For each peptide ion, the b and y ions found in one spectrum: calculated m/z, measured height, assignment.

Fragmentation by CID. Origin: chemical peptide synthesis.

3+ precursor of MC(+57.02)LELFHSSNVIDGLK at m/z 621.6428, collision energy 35
292.078 10 b2+
317.218 4 y3+
405.162 2 b3+
466.756 3 y9++
509.728 1 b8++
534.205 2 b4+
535.285 5 y10++
545.329 5 y5+
608.820 6 y11++
610.265 4 b10++
644.398 1 y6+
659.800 2 b11++
665.362 5 y12++
729.883 21 y13++
758.441 1 y7+
773.855 2 b13++
786.425 100 y14++
794.358 2 b6+
845.473 2 y8+
858.908 2 b15++
866.440 43 y15++
932.505 5 y9+
1069.564 1 y10+

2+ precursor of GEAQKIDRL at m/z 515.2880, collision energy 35
187.071 17 b2+
257.635 2 b5++
258.108 11 b3+
288.203 35 y2+
314.177 1 b6++
322.708 5 y5++
386.167 15 b4+
386.737 2 y6++
403.230 48 y3+
422.256 100 y7++
449.741 32 b8++
486.777 6 y8++
627.346 11 b6+
644.409 55 y5+
742.373 18 b7+
772.468 10 y6+
843.505 10 y7+

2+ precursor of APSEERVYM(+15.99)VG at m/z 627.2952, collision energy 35
256.129 1 b3+
322.143 6 y3+
385.172 3 b4+
466.727 2 b8++
485.206 8 y4+
514.214 3 b5+
540.245 100 b9++
543.250 3 y9++
584.275 3 y5+
589.779 87 b10++
591.777 30 y10++
670.315 5 b6+
740.376 5 y6+
769.384 18 b7+
869.419 7 y7+
932.447 18 b8+
998.461 4 y8+
1079.483 18 b9+
1085.493 9 y9+